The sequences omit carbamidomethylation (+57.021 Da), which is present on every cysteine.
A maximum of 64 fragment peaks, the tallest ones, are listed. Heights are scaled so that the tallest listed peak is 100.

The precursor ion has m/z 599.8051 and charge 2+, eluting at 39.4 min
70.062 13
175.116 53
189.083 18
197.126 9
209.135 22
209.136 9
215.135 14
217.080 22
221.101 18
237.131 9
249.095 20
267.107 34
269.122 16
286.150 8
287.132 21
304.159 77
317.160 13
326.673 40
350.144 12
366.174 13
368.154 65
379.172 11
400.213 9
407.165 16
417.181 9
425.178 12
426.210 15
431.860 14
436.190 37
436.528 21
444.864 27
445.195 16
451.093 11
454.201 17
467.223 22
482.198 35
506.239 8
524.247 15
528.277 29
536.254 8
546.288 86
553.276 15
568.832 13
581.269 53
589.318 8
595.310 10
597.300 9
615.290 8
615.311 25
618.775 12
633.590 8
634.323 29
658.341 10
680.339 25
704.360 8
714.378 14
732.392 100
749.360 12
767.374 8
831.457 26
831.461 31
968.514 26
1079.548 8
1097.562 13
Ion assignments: y1 +R = 175.116; y2 +E = 304.159; y4 +EI = 546.288; y5^2+ +S = 317.160; y6 +V = 732.392; y7 +V = 831.457; y8 +H = 968.514; y9 +E = 1097.562; b3 +TEH = 368.154; b4 +V = 467.223; y2-H2O = 286.150; y2-NH3 = 287.132; y3-NH3 = 400.213; y4-H2O = 528.277; y5-H2O = 615.311; y6-H2O = 714.378; y9-H2O = 1079.548; b3-H2O = 350.144; int SE = 217.080; int EH-H2O = 249.095; int EH = 267.107; int EHV = 366.174
Potential peptides: {"TEHVVSEIER": 0.99}
Monoisotopic mass: 1197.5990 Da
Precursor mass error: -2.8 ppm
Bond coverage: 8 of 9
Protein match: Thermosome subunit alpha (CPM_1359, A0A1N5VEY8)
Organism: Cuniculiplasma divulgatum
Precursor neutral mass: 1197.596 Da

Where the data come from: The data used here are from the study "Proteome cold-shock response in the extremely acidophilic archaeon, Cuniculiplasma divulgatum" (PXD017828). Source species: Cuniculiplasma divulgatum. enzyme=trypsin.